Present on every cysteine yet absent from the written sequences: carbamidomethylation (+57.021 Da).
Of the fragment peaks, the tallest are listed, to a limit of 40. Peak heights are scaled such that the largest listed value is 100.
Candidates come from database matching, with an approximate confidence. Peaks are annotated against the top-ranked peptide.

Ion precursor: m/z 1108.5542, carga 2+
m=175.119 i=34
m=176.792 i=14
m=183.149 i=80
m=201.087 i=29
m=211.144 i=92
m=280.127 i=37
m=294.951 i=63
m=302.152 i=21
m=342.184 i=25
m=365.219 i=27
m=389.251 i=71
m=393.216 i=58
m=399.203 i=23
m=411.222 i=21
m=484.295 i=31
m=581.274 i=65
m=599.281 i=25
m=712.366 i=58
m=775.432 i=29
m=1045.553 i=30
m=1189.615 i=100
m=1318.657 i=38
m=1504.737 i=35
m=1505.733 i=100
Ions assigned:
175.119,y1
389.251,y3
775.432,y7
1045.553,y10
1189.615,y12
1318.657,y13
1504.737,y14
201.087,b2
411.222,b4
599.281,b6
712.366,b7
280.127,b3-H2O
393.216,b4-H2O
581.274,b6-H2O
183.149,internal-PL-CO
211.144,internal-PL
302.152,internal-LMG
342.184,internal-PLM
399.203,internal-PLMG
Peptide call: EAPLMGIWEGSGNVSALDTLR
Reliability: near certain
Mods: none; Formula: C96H154N26O32S; Error: -0.2 ppm; Explained intensity: 79%; Cleavages seen: 10 of 20; Taxon: Mycobacterium tuberculosis; Stretches of unproven order: E1-A2, P3-L4, M5-G6, G10-S11, G12-V14, S15-D18, T19-L20

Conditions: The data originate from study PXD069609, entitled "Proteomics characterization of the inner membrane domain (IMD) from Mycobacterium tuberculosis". The material is from Mycobacterium tuberculosis TBR27. The sample: material: inner membrane domain fraction; medium: Middlebrook 7H9 with OADC. The proteins were cleaved with trypsin. Acquired on Q Exactive.